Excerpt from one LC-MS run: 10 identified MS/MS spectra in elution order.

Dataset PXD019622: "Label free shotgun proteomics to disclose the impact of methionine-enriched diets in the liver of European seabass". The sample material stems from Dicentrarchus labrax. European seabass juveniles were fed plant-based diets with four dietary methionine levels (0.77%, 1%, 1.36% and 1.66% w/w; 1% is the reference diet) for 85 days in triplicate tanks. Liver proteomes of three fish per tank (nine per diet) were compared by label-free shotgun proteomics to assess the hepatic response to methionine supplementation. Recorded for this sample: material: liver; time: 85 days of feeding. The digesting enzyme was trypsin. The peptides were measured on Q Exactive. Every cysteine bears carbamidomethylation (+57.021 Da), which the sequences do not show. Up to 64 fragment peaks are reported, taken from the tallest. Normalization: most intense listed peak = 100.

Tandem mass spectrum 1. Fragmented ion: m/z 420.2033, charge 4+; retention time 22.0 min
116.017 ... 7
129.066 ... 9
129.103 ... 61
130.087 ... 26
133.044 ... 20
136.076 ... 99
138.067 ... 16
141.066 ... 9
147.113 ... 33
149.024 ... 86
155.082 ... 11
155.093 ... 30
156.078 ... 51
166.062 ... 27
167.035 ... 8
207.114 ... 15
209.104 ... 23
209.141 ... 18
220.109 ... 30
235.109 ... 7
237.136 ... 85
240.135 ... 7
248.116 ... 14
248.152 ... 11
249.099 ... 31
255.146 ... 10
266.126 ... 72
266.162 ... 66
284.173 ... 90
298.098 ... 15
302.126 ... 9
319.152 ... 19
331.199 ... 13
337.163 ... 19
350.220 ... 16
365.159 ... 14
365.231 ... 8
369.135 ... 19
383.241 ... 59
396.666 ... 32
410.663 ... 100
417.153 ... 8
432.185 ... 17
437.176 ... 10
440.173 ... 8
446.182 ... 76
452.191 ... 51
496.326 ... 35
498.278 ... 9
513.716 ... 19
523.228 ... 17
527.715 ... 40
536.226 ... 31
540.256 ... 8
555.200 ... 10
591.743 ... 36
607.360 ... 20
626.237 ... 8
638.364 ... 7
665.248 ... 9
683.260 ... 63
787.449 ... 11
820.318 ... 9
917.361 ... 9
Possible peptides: {"HQADACHAYQIVHK": "99%"}
Labelled peaks: 129.10 = y1-H2O+, 130.09 = y1-NH3+, 133.04 = Imm-C(cam), 136.08 = Imm-Y, 147.11 = y1+, 207.11 = int AY-CO, 209.10 = int HA, 209.14 = int VH-CO, 235.11 = int AY, 237.14 = int VH, 248.12 = b2-H2O+, 249.10 = b2-NH3+, 266.13 = b2+, 266.16 = y2-H2O+, 284.17 = y2+, 298.10 = int CH, 319.15 = b3-H2O+, 337.16 = b3+, 350.22 = int IVH, 365.23 = y3-H2O+, 369.14 = int ACH, 383.24 = y3+, 410.66 = b7++, 437.18 = b8-H2O++, 440.17 = int ACHA, 446.18 = b8++, 452.19 = b4+, 496.33 = y4+, 498.28 = y8++, 523.23 = b5+, 527.72 = b9++, 591.74 = b10++, 607.36 = y5-NH3+, 665.25 = b6-H2O+, 683.26 = b6+, 787.45 = y6+, 820.32 = b7+

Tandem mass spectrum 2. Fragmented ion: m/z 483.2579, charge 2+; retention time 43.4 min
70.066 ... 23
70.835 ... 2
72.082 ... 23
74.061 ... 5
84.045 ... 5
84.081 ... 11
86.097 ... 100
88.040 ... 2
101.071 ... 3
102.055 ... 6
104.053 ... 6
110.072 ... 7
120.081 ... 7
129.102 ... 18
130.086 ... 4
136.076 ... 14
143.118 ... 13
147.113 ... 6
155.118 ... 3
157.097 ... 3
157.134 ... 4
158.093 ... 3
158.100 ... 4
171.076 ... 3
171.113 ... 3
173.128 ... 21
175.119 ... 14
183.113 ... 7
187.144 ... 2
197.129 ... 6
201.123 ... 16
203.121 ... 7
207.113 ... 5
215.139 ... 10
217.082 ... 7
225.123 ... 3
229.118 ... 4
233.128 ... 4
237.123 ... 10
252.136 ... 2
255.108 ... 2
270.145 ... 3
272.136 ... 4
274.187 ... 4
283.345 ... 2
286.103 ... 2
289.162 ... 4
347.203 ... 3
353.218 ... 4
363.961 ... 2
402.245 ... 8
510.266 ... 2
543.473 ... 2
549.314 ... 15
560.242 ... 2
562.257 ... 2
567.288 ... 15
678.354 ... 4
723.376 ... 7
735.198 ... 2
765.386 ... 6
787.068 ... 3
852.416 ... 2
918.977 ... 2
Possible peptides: {"LSSEFINR": "99%"}
Labelled peaks: 84.05 = Imm-E-H2O, 86.10 = Imm-L/I, 102.06 = Imm-E, 120.08 = Imm-F, 158.09 = y1-NH3+, 173.13 = a2+, 175.12 = y1+, 183.11 = b2-H2O+, 201.12 = b2+, 217.08 = int SE, 270.15 = b3-H2O+, 272.14 = y2-NH3+, 289.16 = y2+, 402.25 = y3+, 549.31 = y4+, 678.35 = y5+, 765.39 = y6+, 852.42 = y7+

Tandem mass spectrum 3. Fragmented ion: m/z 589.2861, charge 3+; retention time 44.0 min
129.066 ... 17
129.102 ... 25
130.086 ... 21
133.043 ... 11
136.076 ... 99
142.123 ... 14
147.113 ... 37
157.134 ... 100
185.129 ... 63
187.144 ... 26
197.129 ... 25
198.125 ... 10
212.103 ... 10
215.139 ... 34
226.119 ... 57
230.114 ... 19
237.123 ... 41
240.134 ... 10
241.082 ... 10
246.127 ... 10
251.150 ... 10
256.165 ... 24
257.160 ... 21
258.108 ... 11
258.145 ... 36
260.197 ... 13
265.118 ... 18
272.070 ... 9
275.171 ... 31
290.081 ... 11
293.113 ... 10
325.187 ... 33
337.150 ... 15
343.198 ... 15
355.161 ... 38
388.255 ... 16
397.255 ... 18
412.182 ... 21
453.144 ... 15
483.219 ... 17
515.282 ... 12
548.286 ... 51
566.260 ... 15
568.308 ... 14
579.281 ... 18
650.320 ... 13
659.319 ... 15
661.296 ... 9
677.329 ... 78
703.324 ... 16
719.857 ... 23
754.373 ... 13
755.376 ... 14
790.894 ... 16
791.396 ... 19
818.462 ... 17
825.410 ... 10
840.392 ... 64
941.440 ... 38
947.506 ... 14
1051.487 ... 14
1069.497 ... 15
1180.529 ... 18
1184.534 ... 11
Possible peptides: {"ITQPQEGATYECIQK": "99%"}
Labelled peaks: 129.07 = int GA, 129.10 = y1-H2O+, 130.09 = y1-NH3+, 133.04 = Imm-C(cam), 136.08 = Imm-Y, 147.11 = y1+, 187.14 = a2+, 197.13 = b2-H2O+, 198.13 = int QP-CO, 212.10 = int TQ-H2O, 215.14 = b2+, 226.12 = int QP, 230.11 = int TQ, 237.12 = int TY-CO, 257.16 = y2-H2O+, 258.11 = int QE, 258.15 = y2-NH3+, 265.12 = int TY, 272.07 = int EC-H2O, 275.17 = y2+, 290.08 = int EC, 293.11 = int YE, 325.19 = b3-H2O+, 337.15 = int PQE-H2O, 343.20 = b3+, 355.16 = int PQE, 388.26 = y3+, 412.18 = y6-NH3++, 453.14 = int YEC, 483.22 = int QPQE, 548.29 = y4+, 568.31 = b5+, 659.32 = y5-H2O+, 677.33 = y5+, 703.32 = y12-H2O++, 754.37 = b7+, 825.41 = b8+, 840.39 = y6+, 941.44 = y7+, 1051.49 = y9-H2O+, 1069.50 = y9+, 1180.53 = y10-H2O+
Likely co-fragmented peptide: ALAAGGYDVEHNAVHIK, 3+, precursor 588.97. Ions: 185.13 = b2+, 256.17 = b3+, 260.20 = y2+, 397.26 = y3+, 818.46 = y7+, 947.51 = y8+

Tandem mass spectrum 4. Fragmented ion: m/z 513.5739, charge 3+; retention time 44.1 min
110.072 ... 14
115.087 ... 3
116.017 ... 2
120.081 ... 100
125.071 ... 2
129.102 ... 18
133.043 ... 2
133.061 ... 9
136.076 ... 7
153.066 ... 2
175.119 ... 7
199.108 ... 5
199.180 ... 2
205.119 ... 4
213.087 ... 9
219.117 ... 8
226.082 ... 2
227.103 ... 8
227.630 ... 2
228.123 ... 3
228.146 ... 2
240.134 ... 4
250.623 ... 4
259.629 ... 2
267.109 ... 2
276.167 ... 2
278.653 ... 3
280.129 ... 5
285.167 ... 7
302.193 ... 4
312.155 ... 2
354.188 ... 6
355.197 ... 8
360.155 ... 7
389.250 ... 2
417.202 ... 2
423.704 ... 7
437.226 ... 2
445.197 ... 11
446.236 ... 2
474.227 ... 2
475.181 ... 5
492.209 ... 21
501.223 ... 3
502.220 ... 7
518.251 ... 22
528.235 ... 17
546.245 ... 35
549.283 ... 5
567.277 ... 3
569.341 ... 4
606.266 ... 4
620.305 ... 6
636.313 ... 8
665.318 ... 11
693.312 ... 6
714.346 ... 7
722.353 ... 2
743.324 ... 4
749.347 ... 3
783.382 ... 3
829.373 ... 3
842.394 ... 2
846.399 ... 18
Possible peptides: {"RAGCTFPEKPDFN": "99%"}
Labelled peaks: 120.08 = Imm-F, 133.04 = Imm-C(cam), 133.06 = y1+, 199.11 = int PE-CO, 213.09 = int PD, 227.10 = int PE, 228.15 = b2+, 280.13 = y2+, 285.17 = b3+, 355.20 = int PEK, 360.16 = int PDF, 417.20 = a4+, 423.70 = y7++, 445.20 = b4+, 475.18 = y4-NH3+, 492.21 = y4+, 518.25 = a5+, 528.24 = b5-H2O+, 546.25 = b5+, 567.28 = int PEKPD, 620.31 = y5+, 665.32 = a6+, 693.31 = b6+, 714.35 = int PEKPDF, 749.35 = y6+, 829.37 = y7-NH3+, 846.40 = y7+

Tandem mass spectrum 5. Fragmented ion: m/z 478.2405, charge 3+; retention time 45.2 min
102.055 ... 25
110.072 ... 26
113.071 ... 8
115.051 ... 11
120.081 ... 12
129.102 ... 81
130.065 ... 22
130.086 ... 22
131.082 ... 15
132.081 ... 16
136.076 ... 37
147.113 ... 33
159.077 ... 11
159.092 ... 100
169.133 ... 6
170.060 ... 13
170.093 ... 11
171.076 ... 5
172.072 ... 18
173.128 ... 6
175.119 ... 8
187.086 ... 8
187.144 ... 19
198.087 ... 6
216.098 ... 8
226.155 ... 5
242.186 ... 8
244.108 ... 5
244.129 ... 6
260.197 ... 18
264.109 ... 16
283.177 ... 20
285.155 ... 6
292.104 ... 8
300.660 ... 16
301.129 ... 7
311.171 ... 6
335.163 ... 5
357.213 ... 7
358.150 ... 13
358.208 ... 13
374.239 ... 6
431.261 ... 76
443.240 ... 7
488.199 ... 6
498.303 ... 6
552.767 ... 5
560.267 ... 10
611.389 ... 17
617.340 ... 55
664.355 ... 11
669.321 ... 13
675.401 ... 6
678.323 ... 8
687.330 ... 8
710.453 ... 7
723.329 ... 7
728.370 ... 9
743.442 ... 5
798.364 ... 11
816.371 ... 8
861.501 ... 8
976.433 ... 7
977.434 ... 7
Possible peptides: {"GGTLKDDEWGNIK": "99%"}
Labelled peaks: 102.06 = Imm-E, 115.05 = b2+, 129.10 = y1-H2O+, 130.09 = y1-NH3+, 131.08 = int GT-CO, 147.11 = y1+, 159.08 = int GT, 159.09 = Imm-W, 172.07 = int GN, 198.09 = b3-H2O+, 216.10 = b3+, 242.19 = y2-H2O+, 244.11 = int WG, 244.13 = int KD, 260.20 = y2+, 285.16 = int GNI, 300.66 = y5-NH3++, 311.17 = b4-H2O+, 335.16 = b7-H2O++, 357.21 = y3-NH3+, 358.15 = int WGN, 374.24 = y3+, 431.26 = y4+, 488.20 = int KDDE, 552.77 = y9++, 617.34 = y5+, 669.32 = b7-H2O+, 687.33 = b7+, 728.37 = y6-H2O+, 798.36 = b8-H2O+, 816.37 = b8+, 976.43 = y8+, 977.43 = y8+ iso1

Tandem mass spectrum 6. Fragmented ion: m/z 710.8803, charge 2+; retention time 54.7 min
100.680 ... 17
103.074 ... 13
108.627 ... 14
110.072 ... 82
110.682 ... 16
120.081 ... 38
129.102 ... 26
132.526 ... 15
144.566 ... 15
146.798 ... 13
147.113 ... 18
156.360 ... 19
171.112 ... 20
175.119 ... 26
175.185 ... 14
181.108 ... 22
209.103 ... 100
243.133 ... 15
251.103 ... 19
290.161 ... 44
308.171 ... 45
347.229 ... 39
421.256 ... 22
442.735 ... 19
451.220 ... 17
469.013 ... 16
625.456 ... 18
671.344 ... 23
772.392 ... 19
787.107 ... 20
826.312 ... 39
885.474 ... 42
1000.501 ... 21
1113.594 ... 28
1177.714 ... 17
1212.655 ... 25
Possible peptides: {"HAVLDITPNAVDR": "99%"}
Labelled peaks: 110.07 = Imm-H, 171.11 = int AV, 175.12 = y1+, 181.11 = a2+, 209.10 = b2+, 290.16 = b3-H2O+, 308.17 = b3+, 421.26 = b4+, 671.34 = y6+, 772.39 = y7+, 885.47 = y8+, 1000.50 = y9+, 1113.59 = y10+, 1212.66 = y11+

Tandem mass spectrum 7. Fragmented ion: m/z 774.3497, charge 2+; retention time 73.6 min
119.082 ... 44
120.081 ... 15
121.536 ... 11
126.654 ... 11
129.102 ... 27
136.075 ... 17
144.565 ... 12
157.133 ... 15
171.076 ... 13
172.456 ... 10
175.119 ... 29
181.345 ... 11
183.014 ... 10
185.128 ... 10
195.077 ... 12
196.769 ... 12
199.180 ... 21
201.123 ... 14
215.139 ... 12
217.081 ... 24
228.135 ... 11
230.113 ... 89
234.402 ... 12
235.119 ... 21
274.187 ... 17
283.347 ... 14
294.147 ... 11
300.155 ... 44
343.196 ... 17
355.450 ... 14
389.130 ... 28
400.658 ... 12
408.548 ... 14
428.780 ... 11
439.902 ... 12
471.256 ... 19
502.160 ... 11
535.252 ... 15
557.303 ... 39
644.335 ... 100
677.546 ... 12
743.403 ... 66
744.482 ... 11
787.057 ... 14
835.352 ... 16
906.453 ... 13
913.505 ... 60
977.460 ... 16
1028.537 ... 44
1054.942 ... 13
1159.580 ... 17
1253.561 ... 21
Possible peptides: {"TDGDMDGLVSGPEVR": "90%"}
Labelled peaks: 175.12 = y1+, 217.08 = b2+, 274.19 = y2+, 389.13 = b4+, 502.16 = b5-H2O+, 557.30 = y5+, 644.34 = y6+, 743.40 = y7+, 913.51 = y9+, 1028.54 = y10+, 1159.58 = y11+

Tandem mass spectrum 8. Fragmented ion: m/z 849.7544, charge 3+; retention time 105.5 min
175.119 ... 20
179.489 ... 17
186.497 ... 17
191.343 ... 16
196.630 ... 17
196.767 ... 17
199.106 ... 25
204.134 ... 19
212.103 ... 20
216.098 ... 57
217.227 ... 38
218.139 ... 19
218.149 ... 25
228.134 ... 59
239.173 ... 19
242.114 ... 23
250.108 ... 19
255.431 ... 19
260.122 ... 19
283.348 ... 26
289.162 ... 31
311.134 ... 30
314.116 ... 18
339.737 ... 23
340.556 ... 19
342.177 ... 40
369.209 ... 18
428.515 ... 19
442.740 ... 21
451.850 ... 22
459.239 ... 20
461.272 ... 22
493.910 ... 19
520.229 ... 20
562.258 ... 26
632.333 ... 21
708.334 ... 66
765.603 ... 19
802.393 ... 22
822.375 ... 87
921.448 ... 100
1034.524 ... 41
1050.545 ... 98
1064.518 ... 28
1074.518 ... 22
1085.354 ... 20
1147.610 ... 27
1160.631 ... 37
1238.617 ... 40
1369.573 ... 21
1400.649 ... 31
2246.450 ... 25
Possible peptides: {"INNLQEVSHSYDIIVNCSGLGSK": "90%"}
Labelled peaks: 228.13 = b2+, 342.18 = b3+, 461.27 = y5+, 708.33 = y7+, 822.38 = y8+, 921.45 = y9+, 1034.52 = y10+, 1147.61 = y11+, 1400.65 = b12+

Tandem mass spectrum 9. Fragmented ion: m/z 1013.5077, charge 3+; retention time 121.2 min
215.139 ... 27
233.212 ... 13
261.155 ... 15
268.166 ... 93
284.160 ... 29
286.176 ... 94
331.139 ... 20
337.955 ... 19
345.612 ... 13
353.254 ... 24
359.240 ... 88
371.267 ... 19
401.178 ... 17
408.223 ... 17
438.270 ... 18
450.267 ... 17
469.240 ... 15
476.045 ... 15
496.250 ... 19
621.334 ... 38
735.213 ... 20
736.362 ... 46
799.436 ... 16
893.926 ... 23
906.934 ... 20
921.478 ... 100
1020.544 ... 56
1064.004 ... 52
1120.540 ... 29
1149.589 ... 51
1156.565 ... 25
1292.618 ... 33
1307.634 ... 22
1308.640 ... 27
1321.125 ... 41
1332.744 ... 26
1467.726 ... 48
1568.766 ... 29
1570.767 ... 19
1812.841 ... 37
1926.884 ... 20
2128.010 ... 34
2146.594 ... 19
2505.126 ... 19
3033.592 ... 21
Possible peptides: {"LATLGGSQALSLDDQTGNFEVGKDFDALR": "90%"}
Labelled peaks: 215.14 = int TL, 268.17 = b3-H2O+, 286.18 = b3+, 359.24 = y3+, 401.18 = int QTGN, 438.27 = b5-H2O+, 621.33 = y5+, 736.36 = y6+, 799.44 = b9+, 921.48 = y8+, 1020.54 = y9+, 1064.00 = y19++, 1120.54 = y20++, 1149.59 = y10+, 1467.73 = y13+, 1568.77 = y14+, 1926.88 = y17+

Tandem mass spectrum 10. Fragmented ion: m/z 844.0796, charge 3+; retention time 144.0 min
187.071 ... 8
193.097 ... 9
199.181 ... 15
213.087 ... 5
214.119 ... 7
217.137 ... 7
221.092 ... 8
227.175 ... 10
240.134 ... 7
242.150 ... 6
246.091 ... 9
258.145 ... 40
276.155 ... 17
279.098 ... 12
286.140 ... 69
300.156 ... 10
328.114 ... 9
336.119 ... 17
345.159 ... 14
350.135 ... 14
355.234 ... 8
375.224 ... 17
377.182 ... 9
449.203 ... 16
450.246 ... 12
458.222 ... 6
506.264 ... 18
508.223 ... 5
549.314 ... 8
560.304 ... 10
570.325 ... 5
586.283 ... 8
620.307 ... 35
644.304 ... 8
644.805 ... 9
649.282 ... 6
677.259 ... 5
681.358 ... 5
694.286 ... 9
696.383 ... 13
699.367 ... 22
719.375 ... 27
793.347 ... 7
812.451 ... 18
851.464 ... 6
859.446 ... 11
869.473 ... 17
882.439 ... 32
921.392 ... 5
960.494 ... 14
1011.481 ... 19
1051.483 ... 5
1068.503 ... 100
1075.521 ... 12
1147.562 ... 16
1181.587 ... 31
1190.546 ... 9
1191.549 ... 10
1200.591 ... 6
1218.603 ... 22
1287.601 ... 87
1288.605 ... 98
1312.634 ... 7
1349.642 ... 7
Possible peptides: {"ILQGSAELGYDAMLGEYVNMVEK": "99%"}
Labelled peaks: 187.07 = int DA, 193.10 = int GY-CO, 199.18 = a2+, 214.12 = int VN, 221.09 = int GY, 227.18 = b2+, 242.15 = int LQ, 246.09 = int NM, 258.15 = y2-H2O+, 276.16 = y2+, 279.10 = int YD, 300.16 = int ELG, 336.12 = int GYD, 345.16 = int VNM, 350.14 = int YDA, 355.23 = b3+, 375.22 = y3+, 377.18 = int YVN, 449.20 = int LGYD, 506.26 = y4+, 508.22 = int YVNM, 570.33 = b6+, 620.31 = y5+, 681.36 = b7-H2O+, 699.37 = b7+, 719.38 = y6+, 812.45 = b8+, 851.46 = b9-H2O+, 869.47 = b9+, 882.44 = y7+, 1011.48 = y8+, 1051.48 = y9-NH3+, 1068.50 = y9+, 1147.56 = b11+, 1181.59 = y10+, 1200.59 = b12-H2O+, 1218.60 = b12+, 1312.63 = y11+, 1349.64 = b13+